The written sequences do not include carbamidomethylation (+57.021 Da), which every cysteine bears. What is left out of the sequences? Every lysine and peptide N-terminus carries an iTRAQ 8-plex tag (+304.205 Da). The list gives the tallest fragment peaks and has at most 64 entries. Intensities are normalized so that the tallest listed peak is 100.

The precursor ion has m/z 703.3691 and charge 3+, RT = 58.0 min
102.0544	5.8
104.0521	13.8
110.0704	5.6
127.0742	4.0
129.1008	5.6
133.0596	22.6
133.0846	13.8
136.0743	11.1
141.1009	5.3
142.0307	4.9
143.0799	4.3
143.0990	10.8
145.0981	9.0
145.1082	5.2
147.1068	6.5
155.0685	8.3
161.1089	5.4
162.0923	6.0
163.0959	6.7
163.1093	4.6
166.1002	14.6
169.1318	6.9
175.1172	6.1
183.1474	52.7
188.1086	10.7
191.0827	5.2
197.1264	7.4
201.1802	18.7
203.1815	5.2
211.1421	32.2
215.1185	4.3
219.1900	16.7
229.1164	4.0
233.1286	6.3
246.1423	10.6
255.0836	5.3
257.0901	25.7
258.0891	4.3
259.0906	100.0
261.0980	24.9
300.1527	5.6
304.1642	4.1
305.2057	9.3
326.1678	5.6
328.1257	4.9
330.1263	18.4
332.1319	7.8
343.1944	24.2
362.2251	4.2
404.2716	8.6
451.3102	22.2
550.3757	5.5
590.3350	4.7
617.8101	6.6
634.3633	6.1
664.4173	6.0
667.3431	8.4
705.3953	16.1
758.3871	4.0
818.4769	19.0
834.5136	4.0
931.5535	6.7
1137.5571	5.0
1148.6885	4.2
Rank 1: GIDRDFEPVLSMTPLN
Conf.: fairly confident
Modifications: only the fixed ones | Molecular formula: C86[13C]7H150N23[15N]O29S | Calculated mass: 2107.0926 Da | Intensity explained: 18% | Backbone bonds with an ion: 8 of 15 | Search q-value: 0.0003 | Observed mass: 2107.085 Da | Order not shown by the fragments: I2-D3, R4-E7, L10-T13
Peak assignments: 102.05 immonium E, 104.05 immonium M, 133.06 y1, 229.12 y2-NH3, 246.14 y2, 305.21 tag ion, 326.17 y3-NH3, 343.19 y3, 362.23 b1, 590.34 b3, 617.81 b8++, 667.34 b9++, 758.39 y7-NH3, 1137.56 b7

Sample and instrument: The enzyme used for digestion was trypsin. Fragmentation was carried out by HCD, with Q Exactive HF as the instrument.